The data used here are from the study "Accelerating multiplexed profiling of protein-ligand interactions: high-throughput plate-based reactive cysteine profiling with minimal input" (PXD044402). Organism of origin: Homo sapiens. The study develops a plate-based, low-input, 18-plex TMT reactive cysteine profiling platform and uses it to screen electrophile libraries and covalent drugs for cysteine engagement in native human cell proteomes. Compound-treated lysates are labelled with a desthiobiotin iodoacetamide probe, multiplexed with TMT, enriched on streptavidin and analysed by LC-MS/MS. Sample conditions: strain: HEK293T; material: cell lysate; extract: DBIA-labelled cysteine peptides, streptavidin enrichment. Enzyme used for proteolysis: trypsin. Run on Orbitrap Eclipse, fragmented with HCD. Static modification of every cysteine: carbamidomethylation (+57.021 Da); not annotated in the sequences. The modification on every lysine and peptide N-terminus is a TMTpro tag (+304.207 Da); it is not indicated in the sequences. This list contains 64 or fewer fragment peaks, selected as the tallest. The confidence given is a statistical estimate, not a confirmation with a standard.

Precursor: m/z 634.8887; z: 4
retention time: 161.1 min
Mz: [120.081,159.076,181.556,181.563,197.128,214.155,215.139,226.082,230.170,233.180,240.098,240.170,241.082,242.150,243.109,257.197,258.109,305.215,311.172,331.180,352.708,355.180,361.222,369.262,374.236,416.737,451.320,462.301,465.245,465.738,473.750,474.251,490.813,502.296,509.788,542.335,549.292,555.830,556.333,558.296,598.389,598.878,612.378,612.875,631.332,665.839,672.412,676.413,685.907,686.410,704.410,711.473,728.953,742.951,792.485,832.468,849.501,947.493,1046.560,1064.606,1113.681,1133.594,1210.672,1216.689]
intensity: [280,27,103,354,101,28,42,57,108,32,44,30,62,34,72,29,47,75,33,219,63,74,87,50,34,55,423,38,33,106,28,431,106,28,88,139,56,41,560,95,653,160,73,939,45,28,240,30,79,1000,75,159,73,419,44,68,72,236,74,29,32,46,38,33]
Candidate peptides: {"KWGMLFLVNQLFK": "99%"}
Mods: only the fixed ones
Chemical formula: C104[13C]21H197N21[15N]6O25S
Protein match: PCI domain-containing protein 2 (PCID2, Q5JVF3)
Position in protein: 165-177
Measured neutral mass: 2535.526 Da
Annotation: Imm-F = 120.081, int QL-CO = 214.155, int QL = 242.150, int NQ = 243.109, tag ion = 305.215, b1^2 = 369.262, y1 = 451.320, b2^2 = 462.301, b3^2 = 490.813, b4^2 = 556.333, y2 = 598.389, b5^2 = 612.875, b6^2 = 686.410, y3 = 711.473, b7^2 = 742.951, b8^2 = 792.485, b9^2 = 849.501